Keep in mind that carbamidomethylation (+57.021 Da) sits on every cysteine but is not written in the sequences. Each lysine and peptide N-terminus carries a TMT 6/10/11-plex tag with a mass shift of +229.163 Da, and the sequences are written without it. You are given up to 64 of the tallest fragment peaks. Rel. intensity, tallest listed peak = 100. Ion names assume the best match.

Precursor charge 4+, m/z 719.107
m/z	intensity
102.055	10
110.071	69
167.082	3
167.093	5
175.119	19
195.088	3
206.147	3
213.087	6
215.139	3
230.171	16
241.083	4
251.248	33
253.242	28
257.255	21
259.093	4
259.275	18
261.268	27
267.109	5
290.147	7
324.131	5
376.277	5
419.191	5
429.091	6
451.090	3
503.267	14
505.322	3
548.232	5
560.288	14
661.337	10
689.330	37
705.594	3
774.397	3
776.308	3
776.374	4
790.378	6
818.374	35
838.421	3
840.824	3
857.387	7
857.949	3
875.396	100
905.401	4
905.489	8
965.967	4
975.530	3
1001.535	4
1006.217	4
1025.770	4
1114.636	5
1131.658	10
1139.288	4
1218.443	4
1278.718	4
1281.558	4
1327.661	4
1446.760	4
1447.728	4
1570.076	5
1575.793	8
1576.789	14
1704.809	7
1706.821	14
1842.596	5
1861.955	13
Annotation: 875.396 b7, 110.071 imm H, 689.330 b5, 818.374 b6, 175.119 y1, 230.171 tag ion, 560.288 b4, 503.267 b3, 1861.955 y13, 102.055 imm E, 1131.658 y7, 661.337 a5, 905.489 y5, 857.387 b7-H2O, 290.147 y2, 790.378 a6, 167.093 int GH-CO, 1114.636 y7-NH3, 267.109 int HE, 419.191 y3, 324.131 int EGH, 548.232 y4, 259.093 int EE, 241.083 int EE-H2O, 195.088 int GH, 857.949 y12-H2O²⁺, 215.139 int TI
Best hit: SADGEEGHEEEETILIKEEDR - 0.99
Chemical formula: C114[13C]8H195N29[15N]2O48 | Theoretical neutral mass: 2872.3980 Da | Bond coverage: 12 of 20 | Precursor neutral mass: 2872.399 Da

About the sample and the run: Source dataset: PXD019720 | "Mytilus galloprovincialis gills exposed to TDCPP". Species of origin: Mytilus galloprovincialis. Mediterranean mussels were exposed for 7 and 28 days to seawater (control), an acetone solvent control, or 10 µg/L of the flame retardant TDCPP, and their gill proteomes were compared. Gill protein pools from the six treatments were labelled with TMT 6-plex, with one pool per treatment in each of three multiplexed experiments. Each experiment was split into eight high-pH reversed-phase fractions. The sample: run type: fraction series; material: gills; mixed conditions: control, solvent control (acetone) and TDCPP 10 µg/L at 7 and 28 days; extract: high pH reversed-phase peptide fraction; fraction: fraction 1. Digestion enzyme: trypsin. The instrument was LTQ Orbitrap Elite.